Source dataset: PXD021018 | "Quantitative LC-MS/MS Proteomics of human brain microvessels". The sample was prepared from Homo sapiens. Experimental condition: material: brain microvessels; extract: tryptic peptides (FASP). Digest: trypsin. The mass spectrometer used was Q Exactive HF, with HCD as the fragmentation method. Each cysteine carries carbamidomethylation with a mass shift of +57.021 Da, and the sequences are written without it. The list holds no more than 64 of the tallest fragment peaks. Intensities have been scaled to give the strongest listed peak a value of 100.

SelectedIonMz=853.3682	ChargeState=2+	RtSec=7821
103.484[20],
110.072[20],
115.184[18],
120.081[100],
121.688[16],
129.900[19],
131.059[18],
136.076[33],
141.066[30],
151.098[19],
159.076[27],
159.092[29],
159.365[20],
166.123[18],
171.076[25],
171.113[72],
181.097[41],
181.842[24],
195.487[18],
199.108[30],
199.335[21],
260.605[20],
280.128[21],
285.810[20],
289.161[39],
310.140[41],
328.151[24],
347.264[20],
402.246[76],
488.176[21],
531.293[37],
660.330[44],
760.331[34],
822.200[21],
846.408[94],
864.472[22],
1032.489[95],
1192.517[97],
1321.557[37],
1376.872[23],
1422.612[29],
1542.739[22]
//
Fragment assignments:
y2 +NR	289.161
y3 +I	402.246
y4 +E	531.293
y5 +E	660.330
y6 +W	846.408
y7 +W	1032.489
y8 +C	1192.517
y9 +E	1321.557
y10 +T	1422.612
y11++ +P	760.331
a2	159.076
int PT-CO	171.113
int PT-H2O	181.097
int PT	199.108
int EPT-H2O	310.140
int EPT	328.151
W immonium	159.092
Leading candidate: GEPTECWWEEINR (prob. 0.99)
PTMs: only the fixed ones
Calculated mass: 1704.7202 Da
Mass error: +1.0 ppm
Intensity explained: 58%
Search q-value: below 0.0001
Specificity: one end was not made by the enzyme
Stretches of unproven order: G1-E2, N12-R13